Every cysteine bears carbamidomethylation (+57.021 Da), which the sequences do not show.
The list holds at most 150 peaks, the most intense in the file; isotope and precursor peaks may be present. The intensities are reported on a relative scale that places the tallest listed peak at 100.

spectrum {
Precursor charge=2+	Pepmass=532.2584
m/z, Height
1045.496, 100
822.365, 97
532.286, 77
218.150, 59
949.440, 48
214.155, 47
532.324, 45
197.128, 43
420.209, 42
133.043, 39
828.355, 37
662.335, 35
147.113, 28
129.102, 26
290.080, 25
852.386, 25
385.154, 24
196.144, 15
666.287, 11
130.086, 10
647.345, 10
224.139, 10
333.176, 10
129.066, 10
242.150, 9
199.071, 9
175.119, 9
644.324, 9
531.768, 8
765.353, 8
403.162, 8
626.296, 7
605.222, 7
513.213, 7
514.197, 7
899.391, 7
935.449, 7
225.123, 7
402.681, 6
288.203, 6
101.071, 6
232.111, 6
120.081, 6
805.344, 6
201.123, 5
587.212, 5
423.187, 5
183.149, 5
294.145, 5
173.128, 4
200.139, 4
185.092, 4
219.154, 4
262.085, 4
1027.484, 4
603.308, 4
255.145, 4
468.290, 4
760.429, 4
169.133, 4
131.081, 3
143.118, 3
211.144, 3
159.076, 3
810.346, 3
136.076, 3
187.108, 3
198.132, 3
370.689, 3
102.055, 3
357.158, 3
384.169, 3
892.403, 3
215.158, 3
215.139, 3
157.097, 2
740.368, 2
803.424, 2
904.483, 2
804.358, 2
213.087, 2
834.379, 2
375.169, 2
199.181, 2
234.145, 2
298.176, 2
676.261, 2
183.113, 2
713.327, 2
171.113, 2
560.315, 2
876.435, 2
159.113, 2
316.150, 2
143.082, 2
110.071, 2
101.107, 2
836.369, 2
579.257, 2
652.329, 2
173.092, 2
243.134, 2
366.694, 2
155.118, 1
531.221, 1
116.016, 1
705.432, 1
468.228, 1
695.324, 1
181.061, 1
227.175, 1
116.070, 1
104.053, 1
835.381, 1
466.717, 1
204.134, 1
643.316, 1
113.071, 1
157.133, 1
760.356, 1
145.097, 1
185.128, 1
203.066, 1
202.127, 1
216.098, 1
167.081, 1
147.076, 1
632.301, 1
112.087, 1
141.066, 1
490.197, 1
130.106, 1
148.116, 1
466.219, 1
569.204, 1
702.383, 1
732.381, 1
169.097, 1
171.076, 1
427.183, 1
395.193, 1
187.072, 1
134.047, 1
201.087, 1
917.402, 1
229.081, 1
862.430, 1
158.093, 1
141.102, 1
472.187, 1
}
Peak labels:
y(1) 147.113
y(2) 218.150
y(3) 333.176
y(4) 420.209
y(6) 662.335
y(7) 822.365
y(8) 935.449
y(8)++ 468.228
b(2) 242.150
b(8) 917.402
y(1)-H2O 129.102
y(1)-NH3 130.086
y(2)-H2O 200.139
y(2)-NH3 201.123
y(3)-NH3 316.150
y(6)-H2O 644.324
y(7)-H2O 804.358
y(7)-NH3 805.344
y(7)-H2O++ 402.681
b(2)-H2O 224.139
b(2)-NH3 225.123
b(3)-H2O 384.169
b(3)-NH3 385.154
b(4)-H2O 513.213
b(4)-NH3 514.197
b(5)-H2O 626.296
b(6)-H2O 713.327
b(7)-H2O 828.355
b(8)-H2O 899.391
a(1) 101.071
a(2) 214.155
int(DA-CO) 159.076
int(DA) 187.072
int(SD) 203.066
int(EI-CO) 215.139
int(EI) 243.134
int(CE-CO) 262.085
int(CE) 290.080
int(ICE) 403.162
int(CEIS) 490.197
imm(K) 101.107
imm(E) 102.055
imm(C(cam)) 133.043
y(1)-H2O iso1 130.106
imm(C(cam)) iso1 134.047
y(1) iso1 148.116
y(2)-NH3 iso1 202.127
a(2) iso1 215.158
y(2) iso1 219.154
Putative IDs:
* QICEISDAK, 99%
Backbone bonds with an ion: 7 of 8
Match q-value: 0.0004
Order taken from the database: E4-I5

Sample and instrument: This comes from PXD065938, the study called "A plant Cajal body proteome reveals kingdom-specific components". The biological material was derived from Nicotiana benthamiana. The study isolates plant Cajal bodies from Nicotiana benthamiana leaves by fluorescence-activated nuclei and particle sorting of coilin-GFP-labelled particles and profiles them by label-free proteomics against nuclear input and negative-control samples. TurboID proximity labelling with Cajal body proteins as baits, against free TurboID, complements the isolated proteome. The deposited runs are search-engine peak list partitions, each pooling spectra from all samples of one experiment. Recorded for this sample: material: leaf nuclear fractions and isolated Cajal bodies; extract: fluorescence-activated sorted nuclei and particles, crosslink reversed; method: label-free, Orbitrap Exploris 480, top20 HCD; pooled peak list. Peptides were produced with trypsin as the protease. Fragment peaks have been charge-reduced to 1+ wherever their charge could be determined.